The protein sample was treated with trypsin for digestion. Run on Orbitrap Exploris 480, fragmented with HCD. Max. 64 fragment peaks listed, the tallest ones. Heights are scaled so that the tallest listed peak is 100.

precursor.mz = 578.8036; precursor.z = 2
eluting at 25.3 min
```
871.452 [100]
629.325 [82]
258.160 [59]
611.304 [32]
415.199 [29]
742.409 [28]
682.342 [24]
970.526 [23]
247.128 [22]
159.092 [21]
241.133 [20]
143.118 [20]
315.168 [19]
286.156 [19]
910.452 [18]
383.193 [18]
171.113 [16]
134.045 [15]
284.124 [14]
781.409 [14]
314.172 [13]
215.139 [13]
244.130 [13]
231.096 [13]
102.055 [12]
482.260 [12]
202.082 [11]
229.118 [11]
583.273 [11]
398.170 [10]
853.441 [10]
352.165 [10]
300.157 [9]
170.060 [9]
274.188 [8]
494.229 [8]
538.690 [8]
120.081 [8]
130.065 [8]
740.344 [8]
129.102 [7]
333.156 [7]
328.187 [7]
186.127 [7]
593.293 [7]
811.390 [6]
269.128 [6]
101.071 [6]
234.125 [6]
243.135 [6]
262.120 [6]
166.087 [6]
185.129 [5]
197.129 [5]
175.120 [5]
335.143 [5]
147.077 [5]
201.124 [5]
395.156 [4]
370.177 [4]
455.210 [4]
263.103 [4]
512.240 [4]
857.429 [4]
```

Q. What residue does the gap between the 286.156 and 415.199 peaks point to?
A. Between the peaks lies a gap of 129.043, matching glutamate (E), for which the residue mass is 129.043.

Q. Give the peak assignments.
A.
  102.055 immonium E
  159.092 immonium W
  175.120 y1
  201.124 internal VE-CO
  215.139 internal EI-CO
  229.118 internal VE
  243.135 internal EI
  258.160 a2
  274.188 y2
  286.156 b2
  315.168 y5++
  415.199 b3
  629.325 y5
  742.409 y6
  853.441 y7-H2O
  871.452 y7
  970.526 y8

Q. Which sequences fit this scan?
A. WVEIPEEVR
Probability: 0.99

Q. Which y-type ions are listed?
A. y1, y2, y5, y6, y7 and y8.